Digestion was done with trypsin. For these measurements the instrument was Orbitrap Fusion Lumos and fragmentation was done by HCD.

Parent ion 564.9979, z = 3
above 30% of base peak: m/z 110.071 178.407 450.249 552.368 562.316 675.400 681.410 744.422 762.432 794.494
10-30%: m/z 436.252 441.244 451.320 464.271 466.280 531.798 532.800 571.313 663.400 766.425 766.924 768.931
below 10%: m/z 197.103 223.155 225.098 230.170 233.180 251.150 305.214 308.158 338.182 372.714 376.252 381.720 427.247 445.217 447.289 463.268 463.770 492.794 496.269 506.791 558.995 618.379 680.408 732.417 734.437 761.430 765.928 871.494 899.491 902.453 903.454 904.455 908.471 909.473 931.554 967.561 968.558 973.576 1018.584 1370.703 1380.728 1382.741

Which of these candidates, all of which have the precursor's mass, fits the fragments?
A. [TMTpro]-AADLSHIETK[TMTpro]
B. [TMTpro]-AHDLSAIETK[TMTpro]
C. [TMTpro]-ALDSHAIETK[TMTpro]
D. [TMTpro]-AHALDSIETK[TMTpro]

A, sequence [TMTpro]-AADLSHIETK[TMTpro]. Matched b and y ion counts: 16 for A, 9 for B, 9 for C and 9 for D.

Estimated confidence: confident, 99%
Ions assigned: 451.320 = y1 | 552.368 = y2 | 681.410 = y3 | 794.494 = y4 | 931.554 = y5 | 466.280 = y5^2+ | 1018.584 = y6 | 376.252 = b1 | 447.289 = b2 | 562.316 = b3 | 675.400 = b4 | 762.432 = b5 | 899.491 = b6 | 450.249 = b6^2+ | 506.791 = b7^2+ | 571.313 = b8^2+ | 663.400 = y3-18 | 744.422 = b5-18 | 441.244 = b6-18^2+ | 734.437 = a5 | 871.494 = a6 | 558.995 = precursor-18^3+ | 197.103 = SH-28 internal | 223.155 = HI-28 internal | 225.098 = SH internal | 251.150 = HI internal | 338.182 = LSH internal | 110.071 = imm H | 305.214 = cleaved tag